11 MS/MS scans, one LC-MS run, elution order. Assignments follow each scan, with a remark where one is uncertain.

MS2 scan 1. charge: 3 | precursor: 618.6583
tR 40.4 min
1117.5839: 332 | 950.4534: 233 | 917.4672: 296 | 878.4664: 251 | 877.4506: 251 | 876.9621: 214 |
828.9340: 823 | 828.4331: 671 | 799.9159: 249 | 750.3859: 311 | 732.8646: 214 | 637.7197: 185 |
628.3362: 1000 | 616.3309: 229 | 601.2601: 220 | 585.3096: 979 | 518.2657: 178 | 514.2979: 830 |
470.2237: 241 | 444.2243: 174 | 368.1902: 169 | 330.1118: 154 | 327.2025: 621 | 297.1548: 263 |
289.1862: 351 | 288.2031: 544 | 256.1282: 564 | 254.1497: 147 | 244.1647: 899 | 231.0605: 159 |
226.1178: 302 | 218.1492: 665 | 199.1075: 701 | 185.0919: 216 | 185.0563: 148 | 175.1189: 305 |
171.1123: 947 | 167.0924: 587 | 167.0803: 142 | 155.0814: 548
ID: TPGVGEH(+57.02)QLHINPQAAK
Confidence in the match: 50%
Alternatives: TPGVGE(+57.02)HQLHINPQAAK (prob. 10%); TPGVGE(+57.02)HQIHINPQAAK (prob. 10%); TPGVGEHQLH(+57.02)INPQAAK (prob. 5%)
Interpreted peaks (first sequence): 171.1123 a2, 199.1075 b2, 218.1492 y2, 254.1497 internal PGV, 256.1282 b3, 289.1862 y3, 297.1548 internal PQA, 368.1902 internal PQAA, 514.2979 y5, 628.3362 y6, 750.3859 y13(2+), 799.9159 y14(2+), 828.4331 y15(2+), 828.9340 y15(2+) iso1, 876.9621 y16(2+)

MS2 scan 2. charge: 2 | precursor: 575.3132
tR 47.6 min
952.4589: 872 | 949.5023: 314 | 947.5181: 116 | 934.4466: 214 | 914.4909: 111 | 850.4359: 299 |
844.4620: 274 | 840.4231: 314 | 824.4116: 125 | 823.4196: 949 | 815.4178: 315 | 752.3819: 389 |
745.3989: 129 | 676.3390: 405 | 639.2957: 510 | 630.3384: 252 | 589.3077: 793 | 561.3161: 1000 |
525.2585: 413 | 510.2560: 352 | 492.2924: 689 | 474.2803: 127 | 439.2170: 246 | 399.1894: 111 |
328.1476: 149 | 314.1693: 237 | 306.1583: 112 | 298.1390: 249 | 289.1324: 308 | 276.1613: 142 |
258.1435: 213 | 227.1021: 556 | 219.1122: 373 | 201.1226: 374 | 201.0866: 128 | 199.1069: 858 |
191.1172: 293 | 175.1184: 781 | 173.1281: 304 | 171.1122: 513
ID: AFVRN(+0.98)GVVMR
Confidence in the match: 99%
Alternatives: none in contention
Interpreted peaks: 175.1184 y1, 191.1172 a2, 219.1122 b2, 289.1324 y2-NH3, 306.1583 y2, 474.2803 b4, 561.3161 y5, 589.3077 b5, 676.3390 y6, 745.3989 b7, 815.4178 y7-NH3, 844.4620 b8, 914.4909 y8-NH3

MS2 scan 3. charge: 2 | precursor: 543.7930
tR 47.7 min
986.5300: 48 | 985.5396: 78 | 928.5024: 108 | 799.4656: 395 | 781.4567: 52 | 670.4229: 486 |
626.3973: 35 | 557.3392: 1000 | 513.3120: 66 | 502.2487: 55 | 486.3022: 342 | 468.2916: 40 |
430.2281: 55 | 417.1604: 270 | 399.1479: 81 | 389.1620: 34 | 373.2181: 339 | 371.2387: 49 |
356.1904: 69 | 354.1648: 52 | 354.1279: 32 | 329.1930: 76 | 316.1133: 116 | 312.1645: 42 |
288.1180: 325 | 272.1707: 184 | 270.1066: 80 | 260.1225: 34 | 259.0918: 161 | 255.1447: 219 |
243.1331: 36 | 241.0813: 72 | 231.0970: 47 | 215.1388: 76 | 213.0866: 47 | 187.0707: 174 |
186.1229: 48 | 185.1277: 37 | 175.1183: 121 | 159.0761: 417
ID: no peptide assigned

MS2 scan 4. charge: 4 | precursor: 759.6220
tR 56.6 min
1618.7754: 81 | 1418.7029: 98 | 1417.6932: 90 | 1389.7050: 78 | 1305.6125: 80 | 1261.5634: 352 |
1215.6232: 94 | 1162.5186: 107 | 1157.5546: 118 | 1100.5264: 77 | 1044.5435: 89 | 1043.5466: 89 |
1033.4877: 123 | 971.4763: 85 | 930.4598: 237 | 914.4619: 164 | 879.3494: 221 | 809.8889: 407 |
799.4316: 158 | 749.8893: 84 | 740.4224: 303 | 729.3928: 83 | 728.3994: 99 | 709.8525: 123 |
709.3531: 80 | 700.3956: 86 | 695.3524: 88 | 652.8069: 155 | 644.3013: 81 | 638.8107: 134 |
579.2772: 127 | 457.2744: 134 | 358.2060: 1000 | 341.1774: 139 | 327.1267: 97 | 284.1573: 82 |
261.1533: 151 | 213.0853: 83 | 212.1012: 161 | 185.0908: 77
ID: no reliable match

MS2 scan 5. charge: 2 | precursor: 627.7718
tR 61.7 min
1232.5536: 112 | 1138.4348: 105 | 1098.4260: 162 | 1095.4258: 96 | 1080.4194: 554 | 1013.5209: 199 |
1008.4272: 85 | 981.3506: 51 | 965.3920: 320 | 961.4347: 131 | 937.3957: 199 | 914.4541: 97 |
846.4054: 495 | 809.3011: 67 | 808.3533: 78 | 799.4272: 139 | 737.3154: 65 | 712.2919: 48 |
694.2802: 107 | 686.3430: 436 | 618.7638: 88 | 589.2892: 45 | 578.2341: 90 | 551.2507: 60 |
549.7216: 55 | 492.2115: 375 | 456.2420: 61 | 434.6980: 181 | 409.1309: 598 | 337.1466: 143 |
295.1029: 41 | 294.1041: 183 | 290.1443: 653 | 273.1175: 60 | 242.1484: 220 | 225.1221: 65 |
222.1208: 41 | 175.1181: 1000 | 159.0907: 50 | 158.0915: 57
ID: VGDDGLWAEDR, carrying a sodium ion in place of a proton (+21.982 Da) at an undetermined site
Confidence in the match: 90%
Alternatives: none in contention
Interpreted peaks: 158.0915 y1-NH3, 159.0907 imm(W), 175.1181 y1, 273.1175 y2-NH3, 290.1443 y2, 294.1041 b3, 409.1309 b4, 549.7216 y9(2+), 578.2341 y10(2+), 618.7638 prec-H2O(2+), 846.4054 y7, 937.3957 a9, 961.4347 y8, 965.3920 b9, 1080.4194 b10, 1138.4348 y10-NH3

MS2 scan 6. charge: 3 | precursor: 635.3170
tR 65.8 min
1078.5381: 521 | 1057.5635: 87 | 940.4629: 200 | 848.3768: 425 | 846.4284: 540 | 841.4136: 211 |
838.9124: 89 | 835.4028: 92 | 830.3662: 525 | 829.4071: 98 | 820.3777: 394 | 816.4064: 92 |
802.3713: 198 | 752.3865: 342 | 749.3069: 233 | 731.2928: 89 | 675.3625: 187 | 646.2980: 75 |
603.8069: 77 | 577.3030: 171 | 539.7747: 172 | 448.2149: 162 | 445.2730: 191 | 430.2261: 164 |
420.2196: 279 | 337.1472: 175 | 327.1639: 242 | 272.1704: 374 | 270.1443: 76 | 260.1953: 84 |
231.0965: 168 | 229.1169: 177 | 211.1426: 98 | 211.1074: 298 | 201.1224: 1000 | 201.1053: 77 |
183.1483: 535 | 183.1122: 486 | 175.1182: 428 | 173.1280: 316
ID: EVGDPATGVPIGNTEANLK and a sodium ion in place of a proton (+21.982 Da), position not fixed by the fragments
Confidence in the match: 40%
Alternatives: none in contention
Interpreted peaks: 201.1224 a2, 211.1074 b2-H2O, 229.1169 b2, 260.1953 y2, 270.1443 internal PAT, 327.1639 internal PATG, 445.2730 y4, 675.3625 y6, 731.2928 b8-H2O, 749.3069 b8, 820.3777 a9, 829.4071 y8-NH3, 830.3662 b9-H2O, 846.4284 y8, 848.3768 b9

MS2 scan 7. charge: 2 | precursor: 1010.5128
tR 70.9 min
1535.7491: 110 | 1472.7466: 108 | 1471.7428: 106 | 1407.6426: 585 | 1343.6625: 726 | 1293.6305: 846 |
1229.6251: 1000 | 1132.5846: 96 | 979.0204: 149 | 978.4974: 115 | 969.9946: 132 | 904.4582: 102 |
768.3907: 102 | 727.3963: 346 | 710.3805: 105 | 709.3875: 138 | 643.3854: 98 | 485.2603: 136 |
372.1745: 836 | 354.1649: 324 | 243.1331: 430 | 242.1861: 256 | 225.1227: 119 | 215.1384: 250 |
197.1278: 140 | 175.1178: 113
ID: E(+14.02)VELKNPYENM(+15.99)GAQLVR
Confidence in the match: 85%
Alternatives: none in contention
Interpreted peaks: 175.1178 y1, 215.1384 a2, 225.1227 b2-H2O, 242.1861 internal LK, 243.1331 b2, 354.1649 b3-H2O, 372.1745 b3, 485.2603 b4, 643.3854 y6, 709.3875 b6-H2O, 710.3805 b6-NH3, 727.3963 b6, 768.3907 y13(2+), 904.4582 y8, 1229.6251 y11-CH4SO, 1293.6305 y11, 1343.6625 y12-CH4SO, 1407.6426 y12, 1535.7491 y13

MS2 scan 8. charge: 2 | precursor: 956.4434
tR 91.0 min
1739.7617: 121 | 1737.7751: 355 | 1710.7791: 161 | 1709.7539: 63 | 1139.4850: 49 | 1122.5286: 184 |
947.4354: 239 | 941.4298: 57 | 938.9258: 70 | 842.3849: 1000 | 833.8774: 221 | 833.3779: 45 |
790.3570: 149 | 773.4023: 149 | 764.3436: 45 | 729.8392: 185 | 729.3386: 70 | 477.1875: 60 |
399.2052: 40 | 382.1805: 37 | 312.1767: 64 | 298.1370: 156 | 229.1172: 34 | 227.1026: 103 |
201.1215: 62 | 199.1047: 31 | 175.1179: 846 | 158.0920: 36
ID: VEPEAIEYGENFISHR plus a sodium ion in place of a proton (+21.982 Da), site not determined
Confidence in the match: 40%
Alternatives: none in contention
Interpreted peaks: 158.0920 y1-NH3, 175.1179 y1, 201.1215 a2, 227.1026 internal EP, 229.1172 b2, 312.1767 y2, 382.1805 y3-NH3, 399.2052 y3, 477.1875 b4, 773.4023 y6, 790.3570 b7, 833.3779 y14-H2O(2+), 833.8774 y14-NH3(2+), 842.3849 y14(2+), 947.4354 prec-H2O(2+), 1122.5286 y9, 1139.4850 b10, 1737.7751 b15

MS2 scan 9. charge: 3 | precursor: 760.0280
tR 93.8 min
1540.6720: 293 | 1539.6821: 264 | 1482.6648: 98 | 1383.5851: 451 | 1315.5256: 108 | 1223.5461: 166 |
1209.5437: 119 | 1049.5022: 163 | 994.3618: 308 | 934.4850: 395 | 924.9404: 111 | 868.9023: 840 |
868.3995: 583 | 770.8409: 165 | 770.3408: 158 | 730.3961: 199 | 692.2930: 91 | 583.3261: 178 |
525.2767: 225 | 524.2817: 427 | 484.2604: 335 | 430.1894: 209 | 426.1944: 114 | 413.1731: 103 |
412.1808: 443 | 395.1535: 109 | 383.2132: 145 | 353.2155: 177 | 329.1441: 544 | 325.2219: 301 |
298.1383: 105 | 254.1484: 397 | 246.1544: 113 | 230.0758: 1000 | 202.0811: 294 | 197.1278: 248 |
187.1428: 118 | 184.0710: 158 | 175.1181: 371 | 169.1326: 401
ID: NDVTLPVGVC(+57.02)C(+71.04)DGFFVTHAR
Confidence in the match: 90%
Alternatives: none in contention
Interpreted peaks: 169.1326 internal PV-CO, 175.1181 y1, 197.1278 internal PV, 202.0811 a2, 230.0758 b2, 246.1544 y2, 254.1484 internal PVG, 329.1441 b3, 353.2155 internal PVGV, 383.2132 y3, 412.1808 b4-H2O, 430.1894 b4, 484.2604 y4, 583.3261 y5, 692.2930 y11(2+), 730.3961 y6, 770.3408 y13(2+), 770.8409 y13(2+) iso1, 868.3995 y15(2+), 868.9023 y15(2+) iso1, 924.9404 y16(2+), 934.4850 y8, 1049.5022 y9, 1223.5461 y10, 1383.5851 y11, 1482.6648 y12, 1539.6821 y13

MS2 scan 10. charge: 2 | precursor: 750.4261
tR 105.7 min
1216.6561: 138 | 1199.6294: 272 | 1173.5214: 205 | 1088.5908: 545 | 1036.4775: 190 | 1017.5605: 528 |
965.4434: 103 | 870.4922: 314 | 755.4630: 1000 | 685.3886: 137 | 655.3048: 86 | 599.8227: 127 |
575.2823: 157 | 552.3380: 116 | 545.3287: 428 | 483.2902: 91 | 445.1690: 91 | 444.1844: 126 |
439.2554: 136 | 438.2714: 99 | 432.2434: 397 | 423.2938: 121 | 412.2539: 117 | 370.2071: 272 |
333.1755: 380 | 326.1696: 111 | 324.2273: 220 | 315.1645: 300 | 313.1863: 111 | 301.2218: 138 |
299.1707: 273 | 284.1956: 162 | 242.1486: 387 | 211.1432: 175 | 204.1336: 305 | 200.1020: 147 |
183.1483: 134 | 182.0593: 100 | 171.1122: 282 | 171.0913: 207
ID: no peptide assigned

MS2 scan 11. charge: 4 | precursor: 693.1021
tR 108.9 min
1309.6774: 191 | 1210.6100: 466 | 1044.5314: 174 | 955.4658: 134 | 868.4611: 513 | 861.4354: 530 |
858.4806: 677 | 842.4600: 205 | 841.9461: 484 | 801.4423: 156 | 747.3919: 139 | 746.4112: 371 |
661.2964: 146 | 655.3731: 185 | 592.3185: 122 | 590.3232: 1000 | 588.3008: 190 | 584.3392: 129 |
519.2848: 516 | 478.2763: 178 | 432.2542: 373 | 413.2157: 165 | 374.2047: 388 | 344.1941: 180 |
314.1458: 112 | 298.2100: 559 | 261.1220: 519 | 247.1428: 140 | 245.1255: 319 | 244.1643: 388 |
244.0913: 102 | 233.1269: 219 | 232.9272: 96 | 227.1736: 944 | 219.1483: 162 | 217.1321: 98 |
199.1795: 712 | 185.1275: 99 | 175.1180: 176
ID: LAISQAAIPFVYGNYGDQN(+0.98)GVASGLSR
Confidence in the match: 90%
Alternatives: none in contention
Interpreted peaks: 175.1180 y1, 185.1275 b2, 245.1255 y2-NH3, 298.2100 b3, 344.1941 internal PFV, 432.2542 y4, 519.2848 y5, 584.3392 b6, 590.3232 y6, 655.3731 b7, 746.4112 y8, 861.4354 y9

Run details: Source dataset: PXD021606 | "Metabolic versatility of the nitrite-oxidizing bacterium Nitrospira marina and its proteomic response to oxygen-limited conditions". This sample is of Nitrospira marina Nb-295 origin. Proteins were digested with trypsin. Instrument for these spectra: Q Exactive.